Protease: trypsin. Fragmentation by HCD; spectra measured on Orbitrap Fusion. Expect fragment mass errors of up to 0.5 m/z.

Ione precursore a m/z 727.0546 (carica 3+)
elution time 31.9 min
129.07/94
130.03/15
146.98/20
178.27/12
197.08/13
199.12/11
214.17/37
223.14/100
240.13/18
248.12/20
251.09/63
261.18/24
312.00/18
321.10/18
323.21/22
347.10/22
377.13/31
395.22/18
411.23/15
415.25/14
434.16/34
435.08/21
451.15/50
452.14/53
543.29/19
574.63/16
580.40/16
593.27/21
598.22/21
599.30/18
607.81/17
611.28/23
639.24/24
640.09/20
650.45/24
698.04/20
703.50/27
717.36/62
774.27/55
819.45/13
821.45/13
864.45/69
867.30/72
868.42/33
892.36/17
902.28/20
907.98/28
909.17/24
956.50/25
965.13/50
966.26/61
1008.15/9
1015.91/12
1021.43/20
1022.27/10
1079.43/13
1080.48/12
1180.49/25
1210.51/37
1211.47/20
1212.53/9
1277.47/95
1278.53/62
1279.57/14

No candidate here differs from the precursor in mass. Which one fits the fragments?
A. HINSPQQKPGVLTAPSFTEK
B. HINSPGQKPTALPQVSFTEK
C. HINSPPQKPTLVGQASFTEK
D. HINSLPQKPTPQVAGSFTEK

(C)
Ion types: b and y; matched: 11 for A, 10 for B, 21 for C and 14 for D.

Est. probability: 99%
Assignments:
- y1-H2O, 129.07
- y1, 146.98
- a2, 223.14
- b2, 251.09
- b3-H2O, 347.10
- y3, 377.13
- y8++ or b4-H2O, 434.16
- b4, 452.14
- y5-H2O, 593.27
- b11-H2O++, 598.22
- b11++, 607.81
- y5, 611.28
- y12++, 639.24
- y13++, 703.50
- b7, 774.27
- b16-H2O++, 819.45
- y16++, 864.45
- y8, 867.30
- y8 isotope, 868.42
- b8 or b17++, 902.28
- y17++, 907.98
- y18++, 965.13
- y9, 966.26
- b19-H2O++, 1008.15
- y19++, 1021.43
- y10, 1079.43
- y11, 1180.49
- y12, 1277.47
- y12 isotope, 1278.53